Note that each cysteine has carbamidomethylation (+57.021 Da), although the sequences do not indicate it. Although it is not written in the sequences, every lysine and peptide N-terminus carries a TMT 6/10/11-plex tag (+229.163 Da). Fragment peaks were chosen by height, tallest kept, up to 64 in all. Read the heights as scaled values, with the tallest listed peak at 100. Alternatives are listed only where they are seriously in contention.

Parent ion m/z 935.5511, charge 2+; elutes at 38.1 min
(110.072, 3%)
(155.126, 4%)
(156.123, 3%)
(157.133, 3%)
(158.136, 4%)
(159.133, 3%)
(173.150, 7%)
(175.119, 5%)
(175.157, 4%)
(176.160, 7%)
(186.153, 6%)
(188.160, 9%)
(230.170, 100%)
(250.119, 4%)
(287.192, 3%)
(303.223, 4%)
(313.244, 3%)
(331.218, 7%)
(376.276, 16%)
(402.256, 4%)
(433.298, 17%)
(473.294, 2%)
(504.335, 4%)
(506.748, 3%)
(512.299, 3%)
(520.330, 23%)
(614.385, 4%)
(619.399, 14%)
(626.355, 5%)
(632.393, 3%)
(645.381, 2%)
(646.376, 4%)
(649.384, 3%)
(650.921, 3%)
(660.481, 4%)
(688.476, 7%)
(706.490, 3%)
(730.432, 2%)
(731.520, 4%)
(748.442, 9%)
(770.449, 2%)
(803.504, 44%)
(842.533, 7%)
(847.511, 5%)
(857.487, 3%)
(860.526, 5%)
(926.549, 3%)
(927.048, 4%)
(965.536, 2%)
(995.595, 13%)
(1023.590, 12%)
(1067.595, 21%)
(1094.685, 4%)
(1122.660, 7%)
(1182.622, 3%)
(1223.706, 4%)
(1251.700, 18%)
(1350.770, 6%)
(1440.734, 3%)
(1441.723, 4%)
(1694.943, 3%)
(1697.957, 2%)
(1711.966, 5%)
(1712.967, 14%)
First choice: TKDGYVEVSGK (prob. 0.99)
Modifications: only the fixed ones; Formula: C75[13C]12H143N16[15N]3O25; Species: Mus musculus; Neutral mass: 1869.088 Da; Order taken from the database: none
Matched peaks: 230.170 intact tag, 303.223 a1, 331.218 b1, 376.276 y1, 433.298 y2, 473.294 KD internal, 512.299 b5 2+, 520.330 y3, 619.399 y4, 626.355 b7 2+, 660.481 a2, 688.476 b2, 730.432 y5-H2O, 748.442 y5, 770.449 y10 2+, 803.504 b3, 847.511 y6, 860.526 b4, 926.549 p-H2O 2+, 927.048 p-H2O 2+ isotope, 995.595 a5, 1023.590 b5, 1067.595 y8, 1122.660 b6, 1182.622 y9, 1223.706 a7, 1251.700 b7, 1350.770 b8

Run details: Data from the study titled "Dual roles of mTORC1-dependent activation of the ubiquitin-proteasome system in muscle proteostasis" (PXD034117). The sample derives from Mus musculus. Sample conditions: material: skeletal muscle. Protease for the digest: trypsin. The instrument was Q Exactive HF.